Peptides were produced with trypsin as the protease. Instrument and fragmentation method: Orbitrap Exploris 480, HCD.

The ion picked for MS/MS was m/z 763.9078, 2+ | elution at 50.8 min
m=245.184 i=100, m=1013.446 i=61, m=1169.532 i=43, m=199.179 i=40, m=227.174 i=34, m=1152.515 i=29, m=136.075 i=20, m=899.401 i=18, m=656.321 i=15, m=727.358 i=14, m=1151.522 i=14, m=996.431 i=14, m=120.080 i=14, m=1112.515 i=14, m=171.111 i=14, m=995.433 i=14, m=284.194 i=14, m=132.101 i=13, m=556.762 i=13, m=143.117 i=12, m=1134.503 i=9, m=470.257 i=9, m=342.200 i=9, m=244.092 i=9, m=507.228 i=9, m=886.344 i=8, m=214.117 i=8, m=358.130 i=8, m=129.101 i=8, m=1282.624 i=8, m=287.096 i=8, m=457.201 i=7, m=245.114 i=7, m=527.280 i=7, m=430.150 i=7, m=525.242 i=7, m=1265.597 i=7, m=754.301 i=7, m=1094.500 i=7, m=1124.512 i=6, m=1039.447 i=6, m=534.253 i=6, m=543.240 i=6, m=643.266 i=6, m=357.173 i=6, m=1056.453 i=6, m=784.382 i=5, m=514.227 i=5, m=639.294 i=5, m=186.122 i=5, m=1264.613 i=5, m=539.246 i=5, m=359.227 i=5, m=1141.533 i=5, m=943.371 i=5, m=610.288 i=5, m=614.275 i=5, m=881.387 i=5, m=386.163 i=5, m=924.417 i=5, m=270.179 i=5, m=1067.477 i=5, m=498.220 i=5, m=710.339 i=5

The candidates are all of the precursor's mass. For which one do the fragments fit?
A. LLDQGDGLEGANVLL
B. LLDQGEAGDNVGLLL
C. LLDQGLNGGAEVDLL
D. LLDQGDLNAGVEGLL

Select B (LLDQGEAGDNVGLLL). Matching the b and y ions to the spectrum gives 7 for A, 14 for B, 7 for C and 7 for D.

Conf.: 0.99
Matched peaks: 132.101 y1 +L, 245.184 y2 +L, 227.174 b2 +LL, 342.200 b3 +D, 470.257 b4 +Q, 527.280 b5 +G, 656.321 b6 +E, 727.358 b7 +A, 784.382 b8 +G, 899.401 b9 +D, 1013.446 b10 +N, 1112.515 b11 +V, 1169.532 b12 +G, 1282.624 b13 +L, 639.294 b6-NH3, 881.387 b9-H2O, 995.433 b10-H2O, 1094.500 b11-H2O, 1151.522 b12-H2O, 1152.515 b12-NH3, 1264.613 b13-H2O, 1265.597 b13-NH3, 199.179 a2, 1141.533 a12, 143.117 int. GL-CO, 171.111 int. GL, 186.122 int. NV-CO, 214.117 int. NV, 244.092 int. DQ, 270.179 int. VGL, 284.194 int. GLL, 287.096 int. GDN, 357.173 int. LDQ, 386.163 int. QGEA, 996.431 b10-H2O isotope